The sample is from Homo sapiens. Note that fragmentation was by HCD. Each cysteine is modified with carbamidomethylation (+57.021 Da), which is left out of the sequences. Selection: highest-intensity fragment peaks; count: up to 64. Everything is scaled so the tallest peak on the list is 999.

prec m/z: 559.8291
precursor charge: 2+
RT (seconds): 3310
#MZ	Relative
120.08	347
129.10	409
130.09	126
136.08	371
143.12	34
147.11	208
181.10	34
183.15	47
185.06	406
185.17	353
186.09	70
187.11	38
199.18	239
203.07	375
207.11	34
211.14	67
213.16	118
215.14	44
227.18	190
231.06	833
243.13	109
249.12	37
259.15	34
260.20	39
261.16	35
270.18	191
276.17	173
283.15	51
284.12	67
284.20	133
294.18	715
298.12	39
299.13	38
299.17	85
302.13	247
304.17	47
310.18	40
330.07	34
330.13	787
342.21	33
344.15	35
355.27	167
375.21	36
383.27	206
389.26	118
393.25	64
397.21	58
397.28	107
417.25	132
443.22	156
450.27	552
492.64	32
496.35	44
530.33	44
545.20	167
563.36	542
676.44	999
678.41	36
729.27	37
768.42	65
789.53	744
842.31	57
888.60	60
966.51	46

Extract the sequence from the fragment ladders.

Neutral precursor mass: 1117.644 Da, from m/z 559.8291 at charge 2+.

In the y series, reading runs from the C-terminus and begins at water plus a proton (19.018):
y1 147.11: +128.09 = K
y2 294.18: +147.07 = F
y3 393.25: +99.07 = V
y4 450.27: +57.02 = G
y5 563.36: +113.09 = L/I
y6 676.44: +113.08 = L/I
y7 789.53: +113.09 = L/I
y8 888.60: +99.07 = V
From the end of the y ladder to the whole peptide (MH+): 230.05 = a mass that would fit D + D

b series, N-terminal residue first, counted from a proton (1.007):
b2 231.06: +230.05 = a mass that would fit D + D
b3 330.13: +99.07 = V
b4 443.22: +113.09 = L/I

So far the sequence reads <gap 230.05>VLLLGVFK, with masses in place of the unread parts. Read L as L or I.

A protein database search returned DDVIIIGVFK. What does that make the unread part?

- DD: calculated 230.054, observed 230.05
The whole peptide comes to 1117.638 Da, against 1117.644 measured.

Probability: 99%
Assignments:
m/z 147.11: y1+
m/z 294.18: y2+
m/z 393.25: y3+
m/z 450.27: y4+
m/z 563.36: y5+
m/z 676.44: y6+
m/z 789.53: y7+
m/z 888.60: y8+
m/z 231.06: b2+
m/z 330.13: b3+
m/z 443.22: b4+
m/z 129.10: y1-H2O+
m/z 130.09: y1-NH3+
m/z 276.17: y2-H2O+
m/z 203.07: a2+
m/z 302.13: a3+
m/z 185.17: internal VI-CO
m/z 199.18: internal II-CO
m/z 213.16: internal VI
m/z 227.18: internal II
m/z 270.18: internal IGV
m/z 284.20: internal IIG
m/z 304.17: internal GVF
m/z 383.27: internal IIGV
m/z 397.28: internal IIIG
m/z 417.25: internal IGVF
m/z 120.08: Imm-F